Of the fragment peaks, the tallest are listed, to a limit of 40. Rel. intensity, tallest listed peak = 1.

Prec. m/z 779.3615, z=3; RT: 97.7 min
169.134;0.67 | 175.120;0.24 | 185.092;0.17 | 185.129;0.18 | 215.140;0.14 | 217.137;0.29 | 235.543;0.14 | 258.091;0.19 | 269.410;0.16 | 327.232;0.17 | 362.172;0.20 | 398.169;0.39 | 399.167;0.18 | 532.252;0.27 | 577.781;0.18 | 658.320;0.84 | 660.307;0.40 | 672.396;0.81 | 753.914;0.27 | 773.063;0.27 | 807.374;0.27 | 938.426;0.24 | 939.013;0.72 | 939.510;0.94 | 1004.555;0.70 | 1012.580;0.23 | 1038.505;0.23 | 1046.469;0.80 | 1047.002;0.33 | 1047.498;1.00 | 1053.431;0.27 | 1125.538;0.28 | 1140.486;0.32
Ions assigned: y18(2+) (1046.47), y5 (660.31), int(PGQD) (398.17), y9 (1140.49), a2 (217.14), y6 (807.37), y8 (1053.43), y4 (532.25), y7 (938.43), y1 (175.12)
Match: LMPGQDPDKTISDMFQNQDR (fairly confident)
Chemical formula: C97H154N28O35S2
Monoisotopic mass: 2335.0573 Da
Precursor error: +2.3 ppm
Explained intensity: 28%
Bonds covered: 8 of 19
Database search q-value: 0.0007
Protein: Peptidyl-prolyl cis-trans isomerase FKBP10 (Fkbp10, Q61576)
Position in protein: 536-555
Order taken from the database: L1-M2, P3-I11, N17-D19

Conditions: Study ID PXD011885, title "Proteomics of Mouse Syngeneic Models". The sample originates from Mus musculus. Sample details: strain: MC38; tumor type: colorectal cancer; extract: membrane-enriched fraction. The protease here was trypsin. Data were collected with HCD fragmentation on Q Exactive.